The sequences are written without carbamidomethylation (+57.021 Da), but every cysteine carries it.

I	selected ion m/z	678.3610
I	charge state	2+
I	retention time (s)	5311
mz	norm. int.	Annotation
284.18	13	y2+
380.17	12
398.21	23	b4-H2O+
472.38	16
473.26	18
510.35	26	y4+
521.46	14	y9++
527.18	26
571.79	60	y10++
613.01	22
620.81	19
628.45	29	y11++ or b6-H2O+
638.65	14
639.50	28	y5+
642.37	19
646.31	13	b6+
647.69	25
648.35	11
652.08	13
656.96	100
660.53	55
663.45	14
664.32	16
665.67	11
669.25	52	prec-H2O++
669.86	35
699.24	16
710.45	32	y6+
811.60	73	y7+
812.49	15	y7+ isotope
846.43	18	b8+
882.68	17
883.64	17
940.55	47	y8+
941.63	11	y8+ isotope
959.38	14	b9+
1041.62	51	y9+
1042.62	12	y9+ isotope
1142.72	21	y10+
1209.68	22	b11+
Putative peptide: [+43.0058]-GITTETAELLHK (highly likely)
Error: -1.3 ppm
Bonds covered: 10 of 11
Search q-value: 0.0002
Protein: UPF0478 protein YtxG (ytxG, P40779)
Location: 50-61
Protein's organism: Bacillus subtilis
Measured neutral mass: 1354.707 Da
Residues whose order the peaks leave open: G1-I2

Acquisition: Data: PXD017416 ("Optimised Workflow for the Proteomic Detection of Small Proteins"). Taxon: Bacillus subtilis subsp. subtilis str. 168. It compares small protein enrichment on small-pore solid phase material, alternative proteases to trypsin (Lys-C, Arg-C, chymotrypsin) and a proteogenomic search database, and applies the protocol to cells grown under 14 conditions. The sample: strain: 168 trp+; material: cells; extract: Lys-C digest; method: LTQ Orbitrap Elite, CID. Enzyme used for proteolysis: trypsin. Precursors were fragmented using CID. Low-resolution MS/MS; allow 0.5 m/z on fragment masses.